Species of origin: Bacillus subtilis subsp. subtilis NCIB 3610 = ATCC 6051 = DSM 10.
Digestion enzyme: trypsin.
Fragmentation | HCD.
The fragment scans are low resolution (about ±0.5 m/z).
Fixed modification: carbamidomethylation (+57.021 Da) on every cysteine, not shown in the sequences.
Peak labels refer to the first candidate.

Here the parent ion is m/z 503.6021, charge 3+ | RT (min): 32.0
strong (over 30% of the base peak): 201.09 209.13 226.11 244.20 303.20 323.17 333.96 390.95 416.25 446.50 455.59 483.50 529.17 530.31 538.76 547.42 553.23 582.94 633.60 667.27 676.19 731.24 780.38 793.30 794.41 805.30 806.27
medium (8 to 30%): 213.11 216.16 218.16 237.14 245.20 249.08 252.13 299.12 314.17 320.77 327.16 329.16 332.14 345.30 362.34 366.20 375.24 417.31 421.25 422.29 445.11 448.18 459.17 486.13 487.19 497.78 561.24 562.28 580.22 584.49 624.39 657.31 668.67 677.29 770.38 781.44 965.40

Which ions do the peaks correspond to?
y2+ 303.20, y4+ 553.23, y5+ 667.27, y6+ 780.38, y6++ 390.95, y8+ 965.40, y8++ 483.50, y10++ 582.94, y11++ 633.60, y12+++ 446.50, b3+ 244.20, b4+ 345.30, b4-H2O+ 327.16, b7-H2O++ 320.77, a3+ 216.16, y3+ or b5+ 416.25, y9++ or b11++ 547.42, prec-H2O+++ 497.78, y6+ isotope 781.44

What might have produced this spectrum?
DGATAQNALNHIKR
Match confidence: almost certain, 99%

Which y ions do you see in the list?
y2, y4, y5, y6, y8, y10, y11 and y12.

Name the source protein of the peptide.
Dihydrolipoyllysine-residue acetyltransferase component of pyruvate dehydrogenase complex (pdhC, P21883), residues 417 to 430.

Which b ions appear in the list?
b3 and b4.